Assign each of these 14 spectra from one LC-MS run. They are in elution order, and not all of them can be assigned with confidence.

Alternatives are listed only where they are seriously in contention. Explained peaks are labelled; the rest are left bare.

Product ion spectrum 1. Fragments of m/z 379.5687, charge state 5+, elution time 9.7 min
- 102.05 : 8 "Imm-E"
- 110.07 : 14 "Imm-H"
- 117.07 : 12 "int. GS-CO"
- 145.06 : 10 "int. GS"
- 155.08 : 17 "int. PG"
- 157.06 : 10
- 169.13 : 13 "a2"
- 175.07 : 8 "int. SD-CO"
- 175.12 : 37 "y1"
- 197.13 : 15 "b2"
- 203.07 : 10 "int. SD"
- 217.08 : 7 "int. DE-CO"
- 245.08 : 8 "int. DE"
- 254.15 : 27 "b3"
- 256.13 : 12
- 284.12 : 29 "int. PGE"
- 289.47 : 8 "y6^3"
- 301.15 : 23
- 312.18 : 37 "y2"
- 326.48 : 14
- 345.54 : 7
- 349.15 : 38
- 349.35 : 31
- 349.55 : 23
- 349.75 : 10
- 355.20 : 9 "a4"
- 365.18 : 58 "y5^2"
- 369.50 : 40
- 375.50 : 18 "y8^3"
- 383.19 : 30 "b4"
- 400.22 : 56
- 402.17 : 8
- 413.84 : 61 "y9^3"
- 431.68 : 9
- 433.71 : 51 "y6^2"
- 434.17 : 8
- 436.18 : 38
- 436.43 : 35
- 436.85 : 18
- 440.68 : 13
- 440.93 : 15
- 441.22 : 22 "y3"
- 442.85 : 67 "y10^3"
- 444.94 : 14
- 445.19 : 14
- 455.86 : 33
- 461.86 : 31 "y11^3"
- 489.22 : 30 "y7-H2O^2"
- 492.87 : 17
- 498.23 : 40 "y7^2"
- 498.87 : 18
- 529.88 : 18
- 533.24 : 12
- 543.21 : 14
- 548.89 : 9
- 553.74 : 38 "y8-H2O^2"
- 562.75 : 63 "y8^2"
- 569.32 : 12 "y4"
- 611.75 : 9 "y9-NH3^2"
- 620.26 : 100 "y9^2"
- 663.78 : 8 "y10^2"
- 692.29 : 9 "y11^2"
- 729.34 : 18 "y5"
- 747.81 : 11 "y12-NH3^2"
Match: VPGEQGSDEEHC(cam)KEHR
Conf.: high
Chemical formula: C75H116N26O30S
Neutral mass: 1892.807 Da

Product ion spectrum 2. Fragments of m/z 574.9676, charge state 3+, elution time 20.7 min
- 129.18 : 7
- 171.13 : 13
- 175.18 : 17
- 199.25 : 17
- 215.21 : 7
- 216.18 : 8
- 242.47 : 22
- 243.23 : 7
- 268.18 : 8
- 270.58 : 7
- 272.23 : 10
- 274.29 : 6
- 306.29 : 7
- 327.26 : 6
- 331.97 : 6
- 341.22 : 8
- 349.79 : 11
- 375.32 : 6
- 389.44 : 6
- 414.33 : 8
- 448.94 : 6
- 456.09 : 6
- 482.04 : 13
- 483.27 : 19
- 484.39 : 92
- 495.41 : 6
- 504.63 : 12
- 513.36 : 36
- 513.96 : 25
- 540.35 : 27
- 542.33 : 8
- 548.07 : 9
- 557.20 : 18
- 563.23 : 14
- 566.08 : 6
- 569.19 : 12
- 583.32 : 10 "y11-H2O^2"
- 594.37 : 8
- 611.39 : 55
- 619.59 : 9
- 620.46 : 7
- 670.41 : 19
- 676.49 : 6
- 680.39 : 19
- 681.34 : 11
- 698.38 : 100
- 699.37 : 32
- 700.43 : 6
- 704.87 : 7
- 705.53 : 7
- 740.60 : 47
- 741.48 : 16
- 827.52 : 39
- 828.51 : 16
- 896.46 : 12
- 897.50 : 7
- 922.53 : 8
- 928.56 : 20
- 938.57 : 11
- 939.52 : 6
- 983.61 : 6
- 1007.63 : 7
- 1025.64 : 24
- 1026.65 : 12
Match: RDPNGASPTSQQPLVR
Conf.: low
Neutral mass: 1721.881 Da

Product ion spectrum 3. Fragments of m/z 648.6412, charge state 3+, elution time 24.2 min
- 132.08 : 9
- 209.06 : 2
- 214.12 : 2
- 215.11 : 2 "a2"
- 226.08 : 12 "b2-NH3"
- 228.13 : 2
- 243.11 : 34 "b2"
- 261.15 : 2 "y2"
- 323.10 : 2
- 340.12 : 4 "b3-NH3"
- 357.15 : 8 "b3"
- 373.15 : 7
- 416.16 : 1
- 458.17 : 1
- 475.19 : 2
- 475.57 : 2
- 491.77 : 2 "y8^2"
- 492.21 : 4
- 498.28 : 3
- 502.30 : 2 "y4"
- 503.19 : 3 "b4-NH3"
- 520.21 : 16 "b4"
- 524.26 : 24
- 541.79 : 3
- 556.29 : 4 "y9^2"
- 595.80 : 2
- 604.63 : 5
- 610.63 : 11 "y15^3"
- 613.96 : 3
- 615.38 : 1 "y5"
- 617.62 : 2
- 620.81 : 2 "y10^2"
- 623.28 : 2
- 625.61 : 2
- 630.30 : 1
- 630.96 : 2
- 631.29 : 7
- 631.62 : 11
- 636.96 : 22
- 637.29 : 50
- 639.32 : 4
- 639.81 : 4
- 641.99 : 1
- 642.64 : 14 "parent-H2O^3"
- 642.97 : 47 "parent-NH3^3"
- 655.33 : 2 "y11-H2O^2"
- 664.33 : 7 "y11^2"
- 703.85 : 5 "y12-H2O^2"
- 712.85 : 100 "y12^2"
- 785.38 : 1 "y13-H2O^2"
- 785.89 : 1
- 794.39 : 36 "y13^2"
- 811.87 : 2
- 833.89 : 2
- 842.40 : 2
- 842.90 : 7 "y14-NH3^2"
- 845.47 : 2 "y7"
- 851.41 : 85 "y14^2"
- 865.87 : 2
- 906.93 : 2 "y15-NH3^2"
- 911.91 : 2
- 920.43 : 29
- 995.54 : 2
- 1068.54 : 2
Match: NQNYPSEEHTEILQNK
Conf.: high
Chemical formula: C82H126N24O31
Neutral mass: 1942.902 Da

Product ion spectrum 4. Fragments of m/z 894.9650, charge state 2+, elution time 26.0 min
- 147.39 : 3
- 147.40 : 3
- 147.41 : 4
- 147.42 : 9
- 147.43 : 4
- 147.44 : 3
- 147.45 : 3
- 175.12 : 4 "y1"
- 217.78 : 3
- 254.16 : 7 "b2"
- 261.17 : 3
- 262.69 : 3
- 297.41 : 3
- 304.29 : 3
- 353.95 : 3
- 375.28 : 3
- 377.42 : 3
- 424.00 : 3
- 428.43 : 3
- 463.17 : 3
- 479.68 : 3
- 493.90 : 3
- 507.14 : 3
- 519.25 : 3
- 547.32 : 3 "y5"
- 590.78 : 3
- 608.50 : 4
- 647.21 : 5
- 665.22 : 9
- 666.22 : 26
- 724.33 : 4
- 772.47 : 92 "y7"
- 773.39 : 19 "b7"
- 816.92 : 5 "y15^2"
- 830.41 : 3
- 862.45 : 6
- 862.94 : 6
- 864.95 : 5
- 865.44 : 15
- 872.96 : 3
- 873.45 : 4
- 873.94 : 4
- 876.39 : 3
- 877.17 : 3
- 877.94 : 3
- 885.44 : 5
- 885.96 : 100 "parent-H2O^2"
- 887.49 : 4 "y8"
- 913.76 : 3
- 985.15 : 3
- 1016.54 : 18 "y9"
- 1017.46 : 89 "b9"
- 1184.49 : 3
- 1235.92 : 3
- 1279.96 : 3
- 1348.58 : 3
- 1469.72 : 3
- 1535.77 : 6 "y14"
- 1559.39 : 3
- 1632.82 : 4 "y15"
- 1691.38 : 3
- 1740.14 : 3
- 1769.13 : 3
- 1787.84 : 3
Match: RPFLSGDEDPKASTLR
Conf.: fairly high
Chemical formula: C77H125N23O26
Neutral mass: 1787.915 Da

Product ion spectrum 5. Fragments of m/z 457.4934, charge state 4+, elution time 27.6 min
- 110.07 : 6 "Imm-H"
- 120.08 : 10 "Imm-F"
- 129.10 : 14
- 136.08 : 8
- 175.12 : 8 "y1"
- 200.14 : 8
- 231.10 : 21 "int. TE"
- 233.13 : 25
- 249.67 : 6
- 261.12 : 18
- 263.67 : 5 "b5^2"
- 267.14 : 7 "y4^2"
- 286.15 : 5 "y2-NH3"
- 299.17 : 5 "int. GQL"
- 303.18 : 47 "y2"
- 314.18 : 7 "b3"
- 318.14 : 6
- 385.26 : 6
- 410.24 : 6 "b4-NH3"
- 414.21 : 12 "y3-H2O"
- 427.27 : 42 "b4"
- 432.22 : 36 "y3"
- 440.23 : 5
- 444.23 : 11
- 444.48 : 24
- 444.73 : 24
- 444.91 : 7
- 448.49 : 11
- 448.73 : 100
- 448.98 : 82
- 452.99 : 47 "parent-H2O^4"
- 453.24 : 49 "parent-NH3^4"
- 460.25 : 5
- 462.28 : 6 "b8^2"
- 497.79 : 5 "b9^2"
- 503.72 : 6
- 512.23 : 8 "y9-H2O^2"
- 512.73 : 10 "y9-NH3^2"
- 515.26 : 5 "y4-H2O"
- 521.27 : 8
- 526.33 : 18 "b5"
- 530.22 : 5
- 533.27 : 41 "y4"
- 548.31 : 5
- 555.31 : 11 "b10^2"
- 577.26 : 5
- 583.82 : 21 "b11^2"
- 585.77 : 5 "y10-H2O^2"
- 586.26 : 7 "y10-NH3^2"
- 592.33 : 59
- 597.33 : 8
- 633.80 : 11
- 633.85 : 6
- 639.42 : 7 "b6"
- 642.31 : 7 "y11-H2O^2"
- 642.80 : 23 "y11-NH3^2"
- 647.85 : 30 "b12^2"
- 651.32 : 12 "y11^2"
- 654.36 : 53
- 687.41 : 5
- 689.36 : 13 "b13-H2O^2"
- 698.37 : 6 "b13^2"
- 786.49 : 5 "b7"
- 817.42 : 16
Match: KGQLVLFHADGQTEQR
Conf.: high
Chemical formula: C79H127N25O25
Neutral mass: 1825.944 Da

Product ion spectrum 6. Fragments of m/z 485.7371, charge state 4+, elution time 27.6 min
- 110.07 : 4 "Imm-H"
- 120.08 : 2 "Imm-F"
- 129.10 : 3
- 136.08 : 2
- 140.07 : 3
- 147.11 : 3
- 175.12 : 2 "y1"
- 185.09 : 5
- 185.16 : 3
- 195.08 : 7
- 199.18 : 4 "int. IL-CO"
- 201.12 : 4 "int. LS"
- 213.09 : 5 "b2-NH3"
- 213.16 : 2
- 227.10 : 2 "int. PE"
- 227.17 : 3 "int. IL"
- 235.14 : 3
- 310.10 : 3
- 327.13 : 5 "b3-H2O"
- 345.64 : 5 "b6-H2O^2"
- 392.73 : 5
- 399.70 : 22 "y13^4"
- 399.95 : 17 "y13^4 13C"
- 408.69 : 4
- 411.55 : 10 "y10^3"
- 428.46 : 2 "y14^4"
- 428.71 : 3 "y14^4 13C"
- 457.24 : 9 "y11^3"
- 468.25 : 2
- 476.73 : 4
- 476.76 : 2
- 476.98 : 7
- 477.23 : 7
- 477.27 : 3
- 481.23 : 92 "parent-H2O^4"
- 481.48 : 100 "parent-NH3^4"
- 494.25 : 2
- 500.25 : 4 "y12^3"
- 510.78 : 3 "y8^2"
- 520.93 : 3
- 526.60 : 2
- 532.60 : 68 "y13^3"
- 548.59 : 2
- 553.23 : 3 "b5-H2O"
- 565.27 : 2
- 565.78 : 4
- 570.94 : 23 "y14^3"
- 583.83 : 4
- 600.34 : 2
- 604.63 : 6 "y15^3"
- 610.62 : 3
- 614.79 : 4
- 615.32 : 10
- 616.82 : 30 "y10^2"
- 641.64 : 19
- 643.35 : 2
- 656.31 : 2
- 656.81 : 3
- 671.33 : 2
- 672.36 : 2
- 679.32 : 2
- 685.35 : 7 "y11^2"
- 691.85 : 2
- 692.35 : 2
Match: QTDPEHPDNDRFILSR
Conf.: high
Chemical formula: C82H126N26O29
Neutral mass: 1938.919 Da

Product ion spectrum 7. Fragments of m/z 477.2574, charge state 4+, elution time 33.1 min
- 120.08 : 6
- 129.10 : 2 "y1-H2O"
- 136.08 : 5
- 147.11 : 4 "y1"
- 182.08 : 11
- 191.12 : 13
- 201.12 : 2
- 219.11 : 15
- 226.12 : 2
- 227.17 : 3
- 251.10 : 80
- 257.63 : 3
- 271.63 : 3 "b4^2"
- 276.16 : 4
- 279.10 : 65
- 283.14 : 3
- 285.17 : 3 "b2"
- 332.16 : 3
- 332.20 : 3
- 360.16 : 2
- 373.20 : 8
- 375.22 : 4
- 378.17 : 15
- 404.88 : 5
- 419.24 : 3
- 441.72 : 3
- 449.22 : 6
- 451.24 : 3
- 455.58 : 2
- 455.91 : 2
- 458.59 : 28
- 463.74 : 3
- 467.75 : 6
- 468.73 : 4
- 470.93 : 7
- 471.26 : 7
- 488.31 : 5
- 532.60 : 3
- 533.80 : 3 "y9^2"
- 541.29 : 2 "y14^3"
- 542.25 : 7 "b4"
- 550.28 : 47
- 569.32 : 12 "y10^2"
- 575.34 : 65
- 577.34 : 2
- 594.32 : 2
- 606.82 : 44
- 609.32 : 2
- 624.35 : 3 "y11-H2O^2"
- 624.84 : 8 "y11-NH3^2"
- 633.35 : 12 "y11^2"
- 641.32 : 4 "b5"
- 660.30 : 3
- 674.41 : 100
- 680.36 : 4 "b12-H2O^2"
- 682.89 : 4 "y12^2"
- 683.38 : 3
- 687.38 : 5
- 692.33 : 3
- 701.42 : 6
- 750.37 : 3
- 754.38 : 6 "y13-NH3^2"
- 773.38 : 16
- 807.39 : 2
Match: RQPC(cam)VQALSHTVPVWK
Conf.: fairly high
Chemical formula: C85H136N26O22S
Neutral mass: 1905.000 Da

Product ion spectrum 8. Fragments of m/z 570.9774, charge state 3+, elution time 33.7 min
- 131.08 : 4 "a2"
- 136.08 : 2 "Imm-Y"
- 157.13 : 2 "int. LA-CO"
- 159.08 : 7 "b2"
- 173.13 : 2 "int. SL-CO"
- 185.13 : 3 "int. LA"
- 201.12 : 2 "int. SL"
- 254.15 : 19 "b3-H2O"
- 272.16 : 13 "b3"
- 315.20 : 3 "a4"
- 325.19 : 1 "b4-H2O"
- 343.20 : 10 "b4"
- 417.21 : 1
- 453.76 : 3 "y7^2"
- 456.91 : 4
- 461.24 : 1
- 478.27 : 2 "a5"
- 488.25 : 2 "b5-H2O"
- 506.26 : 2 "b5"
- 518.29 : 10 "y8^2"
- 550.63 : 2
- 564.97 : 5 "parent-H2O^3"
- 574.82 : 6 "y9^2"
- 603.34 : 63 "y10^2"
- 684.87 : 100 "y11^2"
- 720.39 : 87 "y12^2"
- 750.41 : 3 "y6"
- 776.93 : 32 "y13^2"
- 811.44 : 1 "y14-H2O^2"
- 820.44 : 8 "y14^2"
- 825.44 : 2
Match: ASLAYGIERPTYITR
Conf.: high
Chemical formula: C77H123N21O23
Neutral mass: 1709.910 Da

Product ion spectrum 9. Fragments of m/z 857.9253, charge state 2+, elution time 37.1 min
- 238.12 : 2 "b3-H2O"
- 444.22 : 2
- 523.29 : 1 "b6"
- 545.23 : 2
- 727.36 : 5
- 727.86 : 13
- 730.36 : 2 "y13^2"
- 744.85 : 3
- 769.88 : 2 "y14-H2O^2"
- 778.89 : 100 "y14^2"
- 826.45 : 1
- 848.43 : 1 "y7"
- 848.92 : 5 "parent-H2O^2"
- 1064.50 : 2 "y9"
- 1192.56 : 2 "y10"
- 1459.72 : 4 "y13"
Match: GTPPGLQTDC(cam)EALLSR
Conf.: fairly high
Chemical formula: C71H119N21O26S
Neutral mass: 1713.836 Da

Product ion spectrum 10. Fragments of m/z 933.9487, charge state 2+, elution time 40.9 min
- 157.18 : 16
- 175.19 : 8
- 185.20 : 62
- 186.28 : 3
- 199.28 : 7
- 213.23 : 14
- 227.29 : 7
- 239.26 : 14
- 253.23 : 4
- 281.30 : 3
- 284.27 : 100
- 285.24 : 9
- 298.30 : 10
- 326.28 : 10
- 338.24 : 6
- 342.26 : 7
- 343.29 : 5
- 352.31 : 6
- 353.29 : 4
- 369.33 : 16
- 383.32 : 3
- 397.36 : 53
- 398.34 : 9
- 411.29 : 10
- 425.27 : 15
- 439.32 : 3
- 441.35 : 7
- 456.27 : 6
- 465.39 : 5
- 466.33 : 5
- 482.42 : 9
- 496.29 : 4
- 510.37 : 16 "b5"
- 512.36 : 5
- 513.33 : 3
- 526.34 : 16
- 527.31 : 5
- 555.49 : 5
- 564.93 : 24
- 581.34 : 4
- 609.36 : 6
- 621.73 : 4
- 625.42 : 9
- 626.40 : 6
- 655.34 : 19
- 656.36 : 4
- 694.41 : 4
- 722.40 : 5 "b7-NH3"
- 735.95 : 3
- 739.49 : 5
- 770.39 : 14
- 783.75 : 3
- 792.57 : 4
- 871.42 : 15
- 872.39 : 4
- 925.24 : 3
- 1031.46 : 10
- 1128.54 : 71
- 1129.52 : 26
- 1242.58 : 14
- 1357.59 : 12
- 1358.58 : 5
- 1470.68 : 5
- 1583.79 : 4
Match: ALVLLDNPC(cam)TDETSYR
Conf.: low
Neutral mass: 1865.883 Da

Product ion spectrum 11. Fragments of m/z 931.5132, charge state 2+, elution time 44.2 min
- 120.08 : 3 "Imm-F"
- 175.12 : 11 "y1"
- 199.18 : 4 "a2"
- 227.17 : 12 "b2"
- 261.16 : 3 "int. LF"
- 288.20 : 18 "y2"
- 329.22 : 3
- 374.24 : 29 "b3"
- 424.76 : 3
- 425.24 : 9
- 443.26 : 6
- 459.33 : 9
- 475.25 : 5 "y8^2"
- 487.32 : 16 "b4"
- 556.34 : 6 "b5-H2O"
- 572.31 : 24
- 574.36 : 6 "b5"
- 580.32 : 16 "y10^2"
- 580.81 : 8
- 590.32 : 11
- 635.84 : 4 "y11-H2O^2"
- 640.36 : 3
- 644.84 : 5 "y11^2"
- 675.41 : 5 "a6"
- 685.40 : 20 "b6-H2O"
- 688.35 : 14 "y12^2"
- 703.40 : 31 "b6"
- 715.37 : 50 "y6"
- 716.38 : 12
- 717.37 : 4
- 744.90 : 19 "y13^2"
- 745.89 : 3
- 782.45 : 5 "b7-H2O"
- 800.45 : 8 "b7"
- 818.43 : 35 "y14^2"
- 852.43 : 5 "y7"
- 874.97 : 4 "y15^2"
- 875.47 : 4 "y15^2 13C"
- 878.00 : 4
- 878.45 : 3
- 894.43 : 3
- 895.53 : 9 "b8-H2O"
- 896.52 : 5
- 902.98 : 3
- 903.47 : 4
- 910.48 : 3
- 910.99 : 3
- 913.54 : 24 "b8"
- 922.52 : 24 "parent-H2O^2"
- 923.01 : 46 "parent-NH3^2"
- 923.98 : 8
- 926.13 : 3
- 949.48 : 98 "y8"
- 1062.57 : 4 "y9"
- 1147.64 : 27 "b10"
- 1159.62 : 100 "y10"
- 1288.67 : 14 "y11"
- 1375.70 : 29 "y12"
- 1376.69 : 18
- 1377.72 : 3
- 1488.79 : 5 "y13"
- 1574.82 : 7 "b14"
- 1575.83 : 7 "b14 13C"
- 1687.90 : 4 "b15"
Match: LLFISEPIPHPSNELR
Conf.: high
Chemical formula: C86H136N22O24
Neutral mass: 1861.012 Da

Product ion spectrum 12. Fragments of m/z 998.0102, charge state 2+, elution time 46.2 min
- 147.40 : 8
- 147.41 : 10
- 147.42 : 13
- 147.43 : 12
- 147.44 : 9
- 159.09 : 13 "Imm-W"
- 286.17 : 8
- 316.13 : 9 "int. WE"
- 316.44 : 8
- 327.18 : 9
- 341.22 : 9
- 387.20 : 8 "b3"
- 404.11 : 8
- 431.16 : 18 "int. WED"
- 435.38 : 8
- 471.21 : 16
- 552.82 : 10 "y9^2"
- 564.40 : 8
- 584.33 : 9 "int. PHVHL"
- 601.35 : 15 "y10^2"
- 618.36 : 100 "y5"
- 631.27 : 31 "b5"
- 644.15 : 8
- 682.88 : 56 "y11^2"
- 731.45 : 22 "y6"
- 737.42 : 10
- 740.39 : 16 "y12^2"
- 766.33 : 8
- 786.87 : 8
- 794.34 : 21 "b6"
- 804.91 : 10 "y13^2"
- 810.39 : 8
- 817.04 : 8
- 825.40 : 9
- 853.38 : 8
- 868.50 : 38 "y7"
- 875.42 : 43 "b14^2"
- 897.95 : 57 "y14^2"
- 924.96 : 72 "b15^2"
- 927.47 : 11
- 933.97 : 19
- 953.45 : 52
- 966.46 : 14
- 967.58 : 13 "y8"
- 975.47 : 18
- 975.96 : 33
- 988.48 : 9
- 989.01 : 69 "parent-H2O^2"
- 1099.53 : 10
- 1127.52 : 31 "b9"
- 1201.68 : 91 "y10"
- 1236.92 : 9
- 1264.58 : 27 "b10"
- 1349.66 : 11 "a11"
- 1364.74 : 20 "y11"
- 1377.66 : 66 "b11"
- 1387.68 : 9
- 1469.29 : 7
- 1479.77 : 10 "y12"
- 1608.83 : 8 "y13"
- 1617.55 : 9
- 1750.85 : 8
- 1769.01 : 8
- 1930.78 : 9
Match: SLWEDYPHVHLPFQVK
Conf.: high
Chemical formula: C96H135N23O24
Neutral mass: 1994.006 Da

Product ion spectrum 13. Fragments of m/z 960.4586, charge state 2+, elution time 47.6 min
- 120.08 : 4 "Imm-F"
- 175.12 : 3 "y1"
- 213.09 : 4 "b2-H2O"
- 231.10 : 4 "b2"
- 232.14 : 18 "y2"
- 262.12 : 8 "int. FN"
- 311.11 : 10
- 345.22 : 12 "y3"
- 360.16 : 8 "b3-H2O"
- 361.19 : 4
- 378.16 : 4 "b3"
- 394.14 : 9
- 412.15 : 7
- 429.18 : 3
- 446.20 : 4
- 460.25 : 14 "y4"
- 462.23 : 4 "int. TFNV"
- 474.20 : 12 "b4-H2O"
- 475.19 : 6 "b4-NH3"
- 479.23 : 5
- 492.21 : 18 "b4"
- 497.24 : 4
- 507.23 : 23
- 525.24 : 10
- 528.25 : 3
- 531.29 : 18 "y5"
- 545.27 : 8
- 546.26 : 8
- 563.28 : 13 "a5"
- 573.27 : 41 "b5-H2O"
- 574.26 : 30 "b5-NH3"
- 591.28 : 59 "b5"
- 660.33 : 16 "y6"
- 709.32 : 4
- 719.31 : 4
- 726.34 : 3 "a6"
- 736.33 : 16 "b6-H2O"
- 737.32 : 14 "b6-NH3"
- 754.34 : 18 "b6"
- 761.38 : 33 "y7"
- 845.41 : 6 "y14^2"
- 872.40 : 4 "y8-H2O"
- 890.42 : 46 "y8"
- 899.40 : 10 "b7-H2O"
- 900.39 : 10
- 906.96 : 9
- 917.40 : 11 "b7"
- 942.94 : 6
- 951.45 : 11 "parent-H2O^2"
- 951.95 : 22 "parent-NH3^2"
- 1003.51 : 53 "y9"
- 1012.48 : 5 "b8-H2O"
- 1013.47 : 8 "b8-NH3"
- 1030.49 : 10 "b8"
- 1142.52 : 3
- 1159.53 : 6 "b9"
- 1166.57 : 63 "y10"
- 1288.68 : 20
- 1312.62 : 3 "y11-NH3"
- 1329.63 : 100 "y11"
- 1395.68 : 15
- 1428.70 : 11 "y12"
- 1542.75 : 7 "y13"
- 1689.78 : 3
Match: ETFNVYYLETEADLGR
Conf.: high
Chemical formula: C86H126N20O30
Neutral mass: 1918.903 Da

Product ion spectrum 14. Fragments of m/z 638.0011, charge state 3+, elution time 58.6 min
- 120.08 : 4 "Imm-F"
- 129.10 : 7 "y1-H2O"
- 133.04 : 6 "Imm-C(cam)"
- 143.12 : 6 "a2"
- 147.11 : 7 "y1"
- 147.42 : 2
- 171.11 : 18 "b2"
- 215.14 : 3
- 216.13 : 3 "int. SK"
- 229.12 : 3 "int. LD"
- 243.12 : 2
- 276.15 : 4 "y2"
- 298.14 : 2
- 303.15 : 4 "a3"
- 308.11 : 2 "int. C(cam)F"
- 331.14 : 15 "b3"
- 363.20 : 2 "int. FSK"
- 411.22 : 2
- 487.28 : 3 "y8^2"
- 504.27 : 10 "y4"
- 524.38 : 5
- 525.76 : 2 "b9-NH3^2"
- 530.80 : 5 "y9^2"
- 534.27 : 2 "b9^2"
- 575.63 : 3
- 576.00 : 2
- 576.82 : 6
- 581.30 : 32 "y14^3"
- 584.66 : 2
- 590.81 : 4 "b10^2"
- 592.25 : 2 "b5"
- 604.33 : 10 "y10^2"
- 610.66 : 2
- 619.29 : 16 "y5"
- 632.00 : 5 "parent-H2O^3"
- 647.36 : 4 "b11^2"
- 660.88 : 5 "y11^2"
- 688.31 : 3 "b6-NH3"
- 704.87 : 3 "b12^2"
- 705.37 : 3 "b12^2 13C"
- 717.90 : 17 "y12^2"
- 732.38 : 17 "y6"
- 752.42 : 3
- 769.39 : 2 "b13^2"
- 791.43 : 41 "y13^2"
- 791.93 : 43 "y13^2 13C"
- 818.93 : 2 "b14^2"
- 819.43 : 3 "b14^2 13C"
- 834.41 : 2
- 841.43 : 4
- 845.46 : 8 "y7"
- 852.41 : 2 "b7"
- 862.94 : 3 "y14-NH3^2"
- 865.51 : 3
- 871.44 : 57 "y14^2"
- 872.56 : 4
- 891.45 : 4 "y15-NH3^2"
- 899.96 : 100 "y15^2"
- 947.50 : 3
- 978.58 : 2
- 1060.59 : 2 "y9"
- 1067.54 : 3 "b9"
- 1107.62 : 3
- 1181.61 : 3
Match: LGC(cam)FNLFSKILDEVEK
Conf.: high
Chemical formula: C87H138N20O26S
Neutral mass: 1910.981 Da

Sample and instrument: The sample: run type: standard. MS/MS fragmentation: HCD. Source: synthetic peptides.